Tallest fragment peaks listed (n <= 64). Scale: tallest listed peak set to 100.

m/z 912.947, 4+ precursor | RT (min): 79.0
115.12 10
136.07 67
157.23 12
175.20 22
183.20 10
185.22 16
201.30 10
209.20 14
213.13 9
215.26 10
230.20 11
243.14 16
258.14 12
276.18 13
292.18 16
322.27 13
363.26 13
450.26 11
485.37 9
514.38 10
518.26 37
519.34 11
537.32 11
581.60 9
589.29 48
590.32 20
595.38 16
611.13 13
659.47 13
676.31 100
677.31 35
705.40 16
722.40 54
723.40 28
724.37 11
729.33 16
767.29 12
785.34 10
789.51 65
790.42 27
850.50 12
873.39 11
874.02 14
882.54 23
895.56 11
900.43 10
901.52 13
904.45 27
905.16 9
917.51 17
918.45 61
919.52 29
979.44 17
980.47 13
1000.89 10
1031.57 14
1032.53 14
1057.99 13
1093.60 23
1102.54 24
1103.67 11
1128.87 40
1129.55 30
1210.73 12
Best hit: AHLQSGQPC[Carbamidomethyl]PLC[Carbamidomethyl]GSTTHPAIAAYQALELSANQTR - 0.99
Mods: carbamidomethylation on C9 and carbamidomethylation on C12
Share of listed intensity explained: 66%
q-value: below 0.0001
Measured neutral mass: 3647.759 Da
Residues the ladder does not order: A1-H2, G6-Q7, P8-C9, P10-L11, C12-A19, Y23-Q24, N31-Q32
Peak identities: 136.07 = Y immonium, 175.20 = y1+, 209.20 = b2+, 258.14 = y2-H2O+, 276.18 = y2+, 322.27 = b3+, 450.26 = b4+, 518.26 = y4+, 519.34 = y4+ 13C, 537.32 = b5+, 589.29 = y5+, 590.32 = y5+ 13C, 595.38 = b11++, 676.31 = y6+, 677.31 = y6+ 13C, 705.40 = b7-NH3+ or b20+++, 722.40 = b7+, 723.40 = b7+ 13C, 729.33 = b21+++, 789.51 = y7+, 790.42 = y7+ 13C, 918.45 = y8+, 919.52 = y8+ 13C, 979.44 = b9+, 980.47 = b9+ 13C, 1000.89 = b19++, 1031.57 = y9+, 1057.99 = b20++, 1102.54 = y10+, 1103.67 = y10+ 13C, 1128.87 = b22++

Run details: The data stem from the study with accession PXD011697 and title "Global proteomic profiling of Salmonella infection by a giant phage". Experimental condition: organism: Salmonella enterica serovar Typhimurium; material: cells; medium: M9CA medium with glucose. Digestion: trypsin. Mass spectrometer: Orbitrap Fusion Lumos. Fragment m/z values are accurate only to about 0.5.